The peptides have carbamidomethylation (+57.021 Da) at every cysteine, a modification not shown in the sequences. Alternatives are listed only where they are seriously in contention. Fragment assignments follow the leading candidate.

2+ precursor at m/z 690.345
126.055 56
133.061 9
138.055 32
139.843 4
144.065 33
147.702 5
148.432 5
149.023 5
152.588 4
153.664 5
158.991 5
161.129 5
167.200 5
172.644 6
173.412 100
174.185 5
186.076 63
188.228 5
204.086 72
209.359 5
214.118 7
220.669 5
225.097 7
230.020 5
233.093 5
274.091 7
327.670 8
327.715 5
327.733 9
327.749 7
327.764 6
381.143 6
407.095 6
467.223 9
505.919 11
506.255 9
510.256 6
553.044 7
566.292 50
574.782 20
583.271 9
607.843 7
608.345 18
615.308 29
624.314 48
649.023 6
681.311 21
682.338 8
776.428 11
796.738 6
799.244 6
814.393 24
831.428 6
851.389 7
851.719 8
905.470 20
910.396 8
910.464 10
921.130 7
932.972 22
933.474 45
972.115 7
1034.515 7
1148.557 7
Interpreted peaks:
133.061 → y1
214.118 → y2-H2O
225.097 → b2
467.223 → b4
566.292 → b5
574.782 → b10^2
583.271 → internal-PLEEN
615.308 → b11-H2O^2
624.314 → b11^2
682.338 → internal-PLEENV
776.428 → b7
814.393 → y7
905.470 → b8
1034.515 → b9
1148.557 → b10
Possible identities:
* SHLEVPLEENVN - 99%
Formula: C59H94N16O22; Calculated monoisotopic mass: 1378.6729 Da; Matched intensity: 27%; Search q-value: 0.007; Protein match: Coiled-coil domain-containing protein 124 (CCDC124, Q96CT7); Position in protein: 122-133; Protein's organism: Homo sapiens; Observed mass: 1378.675 Da

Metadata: The sample under study is from Homo sapiens. Experimental condition: material: cells; extract: tryptic digest, VVA lectin enrichment (Tn glycopeptides). The peptides result from digestion with trypsin. Recorded with HCD fragmentation (instrument: Orbitrap Fusion).